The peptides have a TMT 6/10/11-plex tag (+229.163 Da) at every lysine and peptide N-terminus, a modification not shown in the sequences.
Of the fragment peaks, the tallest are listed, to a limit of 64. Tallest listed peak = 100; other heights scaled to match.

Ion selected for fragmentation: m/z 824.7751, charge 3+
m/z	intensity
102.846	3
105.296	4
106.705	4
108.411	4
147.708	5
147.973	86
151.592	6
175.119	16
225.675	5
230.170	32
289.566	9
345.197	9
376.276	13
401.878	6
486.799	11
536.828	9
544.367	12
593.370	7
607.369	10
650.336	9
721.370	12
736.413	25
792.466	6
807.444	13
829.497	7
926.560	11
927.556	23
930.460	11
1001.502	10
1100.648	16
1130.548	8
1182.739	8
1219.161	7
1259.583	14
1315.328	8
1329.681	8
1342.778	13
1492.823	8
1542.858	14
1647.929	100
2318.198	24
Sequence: QKEQQLEEAAQEQEVAR
Confidence in the match: 99%
Mods: only the fixed ones; Theoretical neutral mass: 2471.3022 Da; Mass error: +0.5 ppm; Share of listed intensity explained: 32%; Cleavages seen: 8 of 16; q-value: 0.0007; Source protein: Nuclear mitotic apparatus protein 1 (NUMA1, A0A8I3N6X9); Protein positions: 561-577; Species: Canis lupus; Neutral mass: 2471.303 Da
Assignments:
175.119: y1 +R
930.460: y8
1001.502: y9 +A
1130.548: y10 +E
1259.583: y11 +E
486.799: b4^2+
1100.648: b5 +Q
607.369: b6^2+ +L
1342.778: b7 +E
736.413: b8^2+ +E
1542.858: b9 +A
807.444: b10^2+ +A
230.170: whole tag

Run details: The material is from Canis lupus familiaris. Sample conditions: strain: MDCK-II. The peptides result from digestion with trypsin. MS instrument: Orbitrap Fusion Lumos.